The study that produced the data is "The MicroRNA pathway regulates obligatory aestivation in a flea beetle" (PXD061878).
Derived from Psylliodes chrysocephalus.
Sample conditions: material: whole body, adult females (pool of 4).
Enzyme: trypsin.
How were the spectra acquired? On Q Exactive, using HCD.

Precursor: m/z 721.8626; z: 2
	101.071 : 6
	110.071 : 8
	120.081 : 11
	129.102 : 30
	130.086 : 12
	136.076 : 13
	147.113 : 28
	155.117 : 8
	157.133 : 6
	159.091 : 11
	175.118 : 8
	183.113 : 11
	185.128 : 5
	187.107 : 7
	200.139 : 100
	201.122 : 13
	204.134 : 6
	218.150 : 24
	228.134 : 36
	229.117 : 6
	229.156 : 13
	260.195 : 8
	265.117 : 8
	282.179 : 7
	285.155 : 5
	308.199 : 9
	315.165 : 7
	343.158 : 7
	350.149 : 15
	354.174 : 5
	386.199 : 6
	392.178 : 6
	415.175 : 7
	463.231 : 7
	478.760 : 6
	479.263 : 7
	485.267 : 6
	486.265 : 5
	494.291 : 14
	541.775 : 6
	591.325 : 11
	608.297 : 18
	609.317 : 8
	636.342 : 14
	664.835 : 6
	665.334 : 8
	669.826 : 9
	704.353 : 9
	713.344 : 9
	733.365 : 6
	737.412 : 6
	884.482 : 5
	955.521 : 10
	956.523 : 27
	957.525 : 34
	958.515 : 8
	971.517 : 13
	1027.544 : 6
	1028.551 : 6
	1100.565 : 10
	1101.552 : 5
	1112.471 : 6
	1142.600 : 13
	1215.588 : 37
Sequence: NIDESFKDYIAK
Match confidence: confident, 99%
Close rivals: none close
Modifications: none
Monoisotopic mass: 1441.7089 Da
Error: +1.2 ppm
Matched intensity: 59%
Bond coverage: 11 of 11
From protein: Ubiquitin carboxyl-terminal hydrolase 7 (PSYICH_LOCUS1985, A0A9P0CJ07)
Location: 375-386
Taxon: Psylliodes chrysocephalus
Peaks accounted for: 147.11 y1 | 218.15 y2 | 494.29 y4 | 609.32 y5 | 737.41 y6 | 884.48 y7 | 971.52 y8 | 486.27 y8(2+) | 1100.57 y9 | 1215.59 y10 | 608.30 y10(2+) | 664.84 y11(2+) | 228.13 b2 | 343.16 b3 | 1112.47 b9 | 129.10 y1-H2O | 130.09 y1-NH3 | 201.12 y2-NH3 | 591.33 y5-H2O | 541.78 y9-H2O(2+) | 200.14 a2 | 315.17 a3 | 713.34 precursor-NH3(2+) | 157.13 internal IA-CO | 185.13 internal IA | 229.12 internal ID | 392.18 internal DYI | 120.08 imm. F | 136.08 imm. Y | 665.33 y11(2+) isotope